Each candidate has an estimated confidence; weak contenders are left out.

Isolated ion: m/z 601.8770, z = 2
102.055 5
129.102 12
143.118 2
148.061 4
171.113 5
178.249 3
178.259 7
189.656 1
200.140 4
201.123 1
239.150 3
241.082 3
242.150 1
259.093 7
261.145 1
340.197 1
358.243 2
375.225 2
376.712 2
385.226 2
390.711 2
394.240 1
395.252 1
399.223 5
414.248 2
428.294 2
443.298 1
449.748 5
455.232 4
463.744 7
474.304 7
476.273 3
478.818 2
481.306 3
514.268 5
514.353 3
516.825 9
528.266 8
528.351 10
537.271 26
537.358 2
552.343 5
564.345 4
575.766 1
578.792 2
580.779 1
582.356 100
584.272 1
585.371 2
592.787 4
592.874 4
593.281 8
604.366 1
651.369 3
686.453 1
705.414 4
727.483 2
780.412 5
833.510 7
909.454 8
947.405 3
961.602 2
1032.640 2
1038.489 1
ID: VAAKKTKKSLE
Assignment confidence: 0.99
Other possibilities: none
Molecular formula: C53H99N15O16; Theoretical neutral mass: 1201.7394 Da; Explained intensity: 51%; Bond coverage: 10 of 10; Neutral mass: 1201.739 Da
What each peak is:
102.055,immonium E
143.118,a2+
148.061,y1+
171.113,b2+
200.140,AK internal
201.123,SL internal
242.150,b3+
261.145,y2+
358.243,KKT internal
428.294,b8++
476.273,y4+
481.306,y8++
516.825,y9++
528.351,b10++
552.343,y10++
582.356,b6-NH3+
592.874,p-H2O++
604.366,y5+
705.414,y6+
727.483,b7+
833.510,y7+
961.602,y8+
1032.640,y9+

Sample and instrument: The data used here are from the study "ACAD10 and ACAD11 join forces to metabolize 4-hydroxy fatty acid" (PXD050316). organism=Homo sapiens. Experimental condition: material: cell lysate affinity pull-down; extract: anti-HA pull-down. The sample was digested using Glu-C. Run on Orbitrap Fusion Lumos, fragmented with HCD.